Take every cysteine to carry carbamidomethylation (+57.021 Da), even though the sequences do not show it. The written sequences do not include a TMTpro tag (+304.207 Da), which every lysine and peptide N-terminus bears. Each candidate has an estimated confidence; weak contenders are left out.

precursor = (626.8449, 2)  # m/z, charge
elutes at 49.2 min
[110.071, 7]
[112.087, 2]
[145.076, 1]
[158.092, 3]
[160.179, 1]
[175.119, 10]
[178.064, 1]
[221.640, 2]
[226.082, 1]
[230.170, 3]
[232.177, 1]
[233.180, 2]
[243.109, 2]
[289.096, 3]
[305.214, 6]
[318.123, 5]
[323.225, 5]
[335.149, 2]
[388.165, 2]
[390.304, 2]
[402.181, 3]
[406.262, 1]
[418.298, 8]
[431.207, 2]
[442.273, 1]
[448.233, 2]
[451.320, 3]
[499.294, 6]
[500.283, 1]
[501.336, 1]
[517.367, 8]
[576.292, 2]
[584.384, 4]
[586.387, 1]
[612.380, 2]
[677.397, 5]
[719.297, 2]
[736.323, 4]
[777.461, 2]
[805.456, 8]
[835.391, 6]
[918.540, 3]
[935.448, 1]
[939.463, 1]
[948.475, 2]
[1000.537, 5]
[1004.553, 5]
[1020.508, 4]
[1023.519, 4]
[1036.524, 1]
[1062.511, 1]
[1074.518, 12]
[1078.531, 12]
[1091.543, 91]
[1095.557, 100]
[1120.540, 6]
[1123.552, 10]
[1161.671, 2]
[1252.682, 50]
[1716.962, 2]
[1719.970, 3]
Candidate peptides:
* LVCQLCR (firm)
Formula: C46[13C]7H94N14[15N]2O14S2; Theoretical neutral mass: 1251.6752 Da; Mass error: +0.0 ppm; Explained intensity: 29%; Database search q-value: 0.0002; Measured neutral mass: 1251.675 Da
Fragment assignments:
112.087,R-17 immonium
158.092,y1-17
175.119,y1
305.214,whole tag
318.123,y2-17
335.149,y2
390.304,a1
418.298,b1
431.207,y3-17
448.233,y3
517.367,b2
576.292,y4
677.397,b3
719.297,y5-17
736.323,y5
777.461,a4
805.456,b4
835.391,y6
918.540,b5
1252.682,prec

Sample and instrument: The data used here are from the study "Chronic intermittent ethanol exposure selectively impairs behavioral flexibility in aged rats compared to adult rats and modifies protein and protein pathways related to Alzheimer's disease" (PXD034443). This one is from Rattus norvegicus. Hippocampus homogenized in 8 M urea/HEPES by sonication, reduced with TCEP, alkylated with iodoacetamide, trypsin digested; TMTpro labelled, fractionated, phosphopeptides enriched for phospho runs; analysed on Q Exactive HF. Sample details: material: hippocampus; time: aged (70 weeks old at start); tmt mix: ethanol gavage and water gavage rats; fraction: 12. Proteins were proteolysed with trypsin. Instrument for these spectra: Q Exactive HF.